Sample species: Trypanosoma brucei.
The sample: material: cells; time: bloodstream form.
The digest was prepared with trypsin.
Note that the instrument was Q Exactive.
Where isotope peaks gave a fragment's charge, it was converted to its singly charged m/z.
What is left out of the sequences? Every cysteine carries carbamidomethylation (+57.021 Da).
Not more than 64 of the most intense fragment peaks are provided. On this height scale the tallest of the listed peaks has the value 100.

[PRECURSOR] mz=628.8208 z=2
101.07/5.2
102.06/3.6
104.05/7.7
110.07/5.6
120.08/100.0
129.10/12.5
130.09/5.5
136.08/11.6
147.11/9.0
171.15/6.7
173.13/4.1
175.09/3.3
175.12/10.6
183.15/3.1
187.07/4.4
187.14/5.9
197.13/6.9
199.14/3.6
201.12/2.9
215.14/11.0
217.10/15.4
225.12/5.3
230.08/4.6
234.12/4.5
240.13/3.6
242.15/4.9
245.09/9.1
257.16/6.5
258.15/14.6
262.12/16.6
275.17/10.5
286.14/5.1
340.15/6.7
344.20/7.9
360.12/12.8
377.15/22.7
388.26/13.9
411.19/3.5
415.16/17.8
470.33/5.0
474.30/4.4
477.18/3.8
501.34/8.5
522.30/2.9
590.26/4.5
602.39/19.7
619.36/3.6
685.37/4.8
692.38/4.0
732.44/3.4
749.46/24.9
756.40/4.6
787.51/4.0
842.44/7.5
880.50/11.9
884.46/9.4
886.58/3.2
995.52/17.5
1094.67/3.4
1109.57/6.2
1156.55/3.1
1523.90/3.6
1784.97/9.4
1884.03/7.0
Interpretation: FNDMFTLLQK - 99%
Precursor mass error: -0.0 ppm
Share of listed intensity explained: 63%
Observed mass: 1255.627 Da
Residues whose order the peaks leave open: none
Peak labels: 120.08 [imm F], 749.46 [y6], 377.15 [b3], 602.39 [y5], 995.52 [y8], 262.12 [b2], 258.15 [y2-17], 388.26 [y3], 360.12 [b3-17], 129.10 [y1-18], 880.50 [y7], 215.14 [int. TL], 275.17 [y2], 245.09 [b2-17], 147.11 [y1], 501.34 [y4], 104.05 [imm M], 197.13 [int. TL-18], 257.16 [y2-18], 1109.57 [y9], 187.14 [int. TL-28], 130.09 [y1-17], 101.07 [imm Q], 242.15 [int. LQ], 230.08 [int. ND], 234.12 [a2]